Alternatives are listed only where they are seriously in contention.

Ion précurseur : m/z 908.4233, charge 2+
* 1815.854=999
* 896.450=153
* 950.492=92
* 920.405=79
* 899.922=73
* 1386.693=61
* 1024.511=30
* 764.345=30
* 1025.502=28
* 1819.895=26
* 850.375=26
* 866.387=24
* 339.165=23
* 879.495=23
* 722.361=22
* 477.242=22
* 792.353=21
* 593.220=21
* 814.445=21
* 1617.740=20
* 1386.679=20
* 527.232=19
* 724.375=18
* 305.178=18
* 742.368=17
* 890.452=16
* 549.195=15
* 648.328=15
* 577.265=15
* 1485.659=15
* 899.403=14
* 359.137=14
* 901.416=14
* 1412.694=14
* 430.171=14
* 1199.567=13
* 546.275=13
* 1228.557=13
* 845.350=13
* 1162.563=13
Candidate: [Delta:H(2)C(2)]-ATC[Carbamidomethyl]APQHGAPGPGPADASK
Confidence in the match: probable
Precursor error: -2.7 ppm; Matched intensity: 73%; Protein match: Filamin-A (FLNA, P21333); Position in protein: 2541-2559
Matched peaks: y3 = 305.178, b3 = 359.137, b4 = 430.171, b5 = 527.232, b12-H2O++ = 577.265, y8-H2O = 724.375, y8 = 742.368, b7 = 792.353, y10 = 896.450, precursor-H2O++ = 899.403, precursor-NH3++ = 899.922, b9 = 920.405, y12 = 1024.511, b13 = 1228.557, y15 = 1386.679, y17 = 1617.740, precursor = 1815.854

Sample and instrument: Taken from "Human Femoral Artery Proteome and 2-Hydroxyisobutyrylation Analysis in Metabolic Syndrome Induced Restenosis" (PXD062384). The specimen is from Homo sapiens. Proteolysis was carried out with trypsin. The mass spectrometer used for acquisition was timsTOF Pro. Charge deconvolution was applied to those fragments whose charge was readable.